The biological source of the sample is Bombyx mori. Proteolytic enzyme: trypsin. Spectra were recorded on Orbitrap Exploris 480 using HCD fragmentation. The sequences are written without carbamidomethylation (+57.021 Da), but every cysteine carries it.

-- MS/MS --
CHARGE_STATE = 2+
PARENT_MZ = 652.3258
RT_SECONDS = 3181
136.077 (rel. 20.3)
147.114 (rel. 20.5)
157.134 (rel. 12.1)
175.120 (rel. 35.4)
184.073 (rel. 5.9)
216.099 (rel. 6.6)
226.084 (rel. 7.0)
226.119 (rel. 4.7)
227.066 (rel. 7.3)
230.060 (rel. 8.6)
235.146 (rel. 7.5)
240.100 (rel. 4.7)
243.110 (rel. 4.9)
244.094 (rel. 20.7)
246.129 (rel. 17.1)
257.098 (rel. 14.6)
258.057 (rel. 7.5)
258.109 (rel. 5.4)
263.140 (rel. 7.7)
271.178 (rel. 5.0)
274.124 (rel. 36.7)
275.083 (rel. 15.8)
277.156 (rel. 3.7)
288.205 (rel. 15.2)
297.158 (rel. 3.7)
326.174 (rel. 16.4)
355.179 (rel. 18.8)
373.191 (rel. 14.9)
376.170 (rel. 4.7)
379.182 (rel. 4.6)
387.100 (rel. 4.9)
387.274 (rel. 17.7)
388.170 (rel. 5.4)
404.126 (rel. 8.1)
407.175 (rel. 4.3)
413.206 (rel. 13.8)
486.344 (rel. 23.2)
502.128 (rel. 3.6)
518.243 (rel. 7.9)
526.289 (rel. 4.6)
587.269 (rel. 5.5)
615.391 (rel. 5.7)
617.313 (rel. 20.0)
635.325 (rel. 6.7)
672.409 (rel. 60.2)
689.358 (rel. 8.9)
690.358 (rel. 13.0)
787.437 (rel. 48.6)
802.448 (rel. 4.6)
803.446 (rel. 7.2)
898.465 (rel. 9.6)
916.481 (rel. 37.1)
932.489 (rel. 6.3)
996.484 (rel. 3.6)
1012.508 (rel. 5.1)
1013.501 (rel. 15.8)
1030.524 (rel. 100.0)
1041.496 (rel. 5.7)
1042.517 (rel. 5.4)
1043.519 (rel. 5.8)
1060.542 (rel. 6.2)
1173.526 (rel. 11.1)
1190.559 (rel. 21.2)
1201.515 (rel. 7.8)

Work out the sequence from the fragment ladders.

The precursor at m/z 652.3258, charge 2+, has a neutral mass of 1302.637 Da.

y series (read from the C-terminus; start 19.018, water plus a proton):
y1 175.120: +156.102 = R
y2 288.205: +113.085 = L/I
y3 387.274: +99.069 = V
y4 486.344: +99.070 = V
y5 615.391: +129.047 = E
y6 672.409: +57.018 = G
y7 787.437: +115.028 = D
y8 916.481: +129.044 = E
y9 1030.524: +114.043 = N
y10 1190.559: +160.035 = C(+57.02)
MH+ minus the last y ion: 113.09 = L/I

b ladder, read from the N-terminal end, beginning with a proton (1.007):
b2 274.124: +273.117 = possibly C(+57.02) + L/I, or S + W (order not shown)
b3 388.170: +114.046 = N

The peptide matched here is ICNEDGEVVIR; its mass is calculated as 1302.624 Da. The mass differences alone cannot distinguish L from I.

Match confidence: confident
Labelled peaks:
175.120 y1
216.099 int. NE-CO
226.084 int. NE-H2O
244.094 int. NE
246.129 a2
271.178 y2-NH3
274.124 b2
275.083 int. CN
288.205 y2
387.274 y3
388.170 b3
404.126 int. CNE
486.344 y4
587.269 y10-NH3(2+)
615.391 y5
672.409 y6
787.437 y7
898.465 y8-H2O
916.481 y8
1012.508 y9-H2O
1013.501 y9-NH3
1030.524 y9
1173.526 y10-NH3
1190.559 y10